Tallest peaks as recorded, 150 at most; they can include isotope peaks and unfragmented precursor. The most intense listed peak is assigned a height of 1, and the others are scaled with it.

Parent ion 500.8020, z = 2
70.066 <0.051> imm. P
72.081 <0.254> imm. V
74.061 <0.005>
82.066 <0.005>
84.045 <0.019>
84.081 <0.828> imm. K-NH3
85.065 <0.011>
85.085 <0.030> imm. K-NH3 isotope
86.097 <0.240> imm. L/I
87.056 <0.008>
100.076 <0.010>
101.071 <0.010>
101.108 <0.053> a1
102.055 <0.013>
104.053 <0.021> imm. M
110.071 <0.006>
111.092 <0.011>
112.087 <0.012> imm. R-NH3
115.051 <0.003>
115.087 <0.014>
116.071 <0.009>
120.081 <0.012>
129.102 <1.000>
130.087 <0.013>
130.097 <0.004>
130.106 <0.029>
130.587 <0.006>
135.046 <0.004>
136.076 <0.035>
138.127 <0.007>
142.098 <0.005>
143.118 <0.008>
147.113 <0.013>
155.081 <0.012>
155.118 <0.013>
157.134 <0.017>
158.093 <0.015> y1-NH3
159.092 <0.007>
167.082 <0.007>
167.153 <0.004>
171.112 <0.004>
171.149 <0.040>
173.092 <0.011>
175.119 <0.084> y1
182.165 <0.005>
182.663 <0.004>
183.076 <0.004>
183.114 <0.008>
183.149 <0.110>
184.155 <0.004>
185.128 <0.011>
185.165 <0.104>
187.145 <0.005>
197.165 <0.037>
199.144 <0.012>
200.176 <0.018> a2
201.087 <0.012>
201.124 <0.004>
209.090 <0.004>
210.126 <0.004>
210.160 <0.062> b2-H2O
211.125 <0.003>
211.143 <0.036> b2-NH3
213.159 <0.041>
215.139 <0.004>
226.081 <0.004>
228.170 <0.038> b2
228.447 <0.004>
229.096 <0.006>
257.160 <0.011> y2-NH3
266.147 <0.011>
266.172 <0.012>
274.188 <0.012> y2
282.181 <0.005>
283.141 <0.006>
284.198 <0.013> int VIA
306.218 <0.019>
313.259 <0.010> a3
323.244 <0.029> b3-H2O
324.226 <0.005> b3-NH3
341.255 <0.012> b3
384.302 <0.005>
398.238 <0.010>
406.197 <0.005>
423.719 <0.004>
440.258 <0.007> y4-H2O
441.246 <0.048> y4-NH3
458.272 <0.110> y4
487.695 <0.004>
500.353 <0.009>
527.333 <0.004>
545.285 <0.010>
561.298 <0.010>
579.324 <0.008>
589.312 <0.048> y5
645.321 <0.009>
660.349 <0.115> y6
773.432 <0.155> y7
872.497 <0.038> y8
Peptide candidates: {"KVIAMPSVR": "99%"}
Modified residues: none; Calculated mass: 999.5899 Da; Precursor mass error: -0.5 ppm; Matched intensity: 55%; Cleavages seen: 7 of 8; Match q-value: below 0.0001; Species: Priestia megaterium; Precursor neutral mass: 999.589 Da

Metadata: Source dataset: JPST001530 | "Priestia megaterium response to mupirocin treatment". Sample origin: Priestia megaterium NBRC 15308 = ATCC 14581. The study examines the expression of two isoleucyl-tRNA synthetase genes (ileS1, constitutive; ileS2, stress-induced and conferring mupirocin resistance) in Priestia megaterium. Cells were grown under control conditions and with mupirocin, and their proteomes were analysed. The sample: strain: NBRC 15308 (ATCC 14581). Protease used: trypsin. Acquisition instrument: Q Exactive.